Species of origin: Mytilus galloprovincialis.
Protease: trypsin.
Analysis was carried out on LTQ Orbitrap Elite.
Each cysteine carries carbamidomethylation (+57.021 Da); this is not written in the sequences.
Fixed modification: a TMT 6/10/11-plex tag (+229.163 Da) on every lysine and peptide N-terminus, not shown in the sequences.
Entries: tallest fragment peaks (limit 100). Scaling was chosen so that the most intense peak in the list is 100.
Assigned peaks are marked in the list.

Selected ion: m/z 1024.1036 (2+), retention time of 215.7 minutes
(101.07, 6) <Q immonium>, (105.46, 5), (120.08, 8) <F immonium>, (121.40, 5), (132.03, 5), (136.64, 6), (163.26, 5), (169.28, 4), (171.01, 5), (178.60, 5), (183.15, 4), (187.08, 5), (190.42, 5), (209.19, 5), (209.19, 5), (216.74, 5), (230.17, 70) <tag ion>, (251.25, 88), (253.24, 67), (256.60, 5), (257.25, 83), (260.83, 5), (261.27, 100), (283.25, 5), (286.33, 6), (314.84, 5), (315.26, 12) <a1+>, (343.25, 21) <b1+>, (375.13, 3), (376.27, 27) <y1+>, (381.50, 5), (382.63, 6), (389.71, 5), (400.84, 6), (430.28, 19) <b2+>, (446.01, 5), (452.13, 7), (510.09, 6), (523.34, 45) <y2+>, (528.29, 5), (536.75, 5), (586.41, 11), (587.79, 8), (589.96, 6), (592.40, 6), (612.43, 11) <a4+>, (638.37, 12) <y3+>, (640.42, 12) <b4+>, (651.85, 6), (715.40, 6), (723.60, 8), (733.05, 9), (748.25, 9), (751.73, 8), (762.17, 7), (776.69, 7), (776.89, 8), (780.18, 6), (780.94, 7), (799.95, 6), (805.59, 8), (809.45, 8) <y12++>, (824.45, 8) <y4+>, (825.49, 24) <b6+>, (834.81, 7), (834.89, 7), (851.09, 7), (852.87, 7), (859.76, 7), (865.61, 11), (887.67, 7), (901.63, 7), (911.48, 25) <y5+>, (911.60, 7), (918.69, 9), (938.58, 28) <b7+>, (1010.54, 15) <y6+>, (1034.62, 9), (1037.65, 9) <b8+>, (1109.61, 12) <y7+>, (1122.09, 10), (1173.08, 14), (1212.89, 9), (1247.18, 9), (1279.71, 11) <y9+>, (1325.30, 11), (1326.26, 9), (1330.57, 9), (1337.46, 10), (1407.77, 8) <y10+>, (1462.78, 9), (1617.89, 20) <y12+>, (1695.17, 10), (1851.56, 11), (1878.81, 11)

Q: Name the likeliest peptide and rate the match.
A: LSPLQGIVVSWDFK
Probability: 99%

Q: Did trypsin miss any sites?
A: The peptide contains none.

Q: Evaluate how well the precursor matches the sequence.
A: Computed m/z 1024.1032, giving +0.3 ppm error.

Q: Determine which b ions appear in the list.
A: b1, b2, b4, b6, b7 and b8.

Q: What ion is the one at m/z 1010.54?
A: The peak at m/z 1010.54 comes from y6+, that is, the last 6 residues (VSWDFK), charge 1+.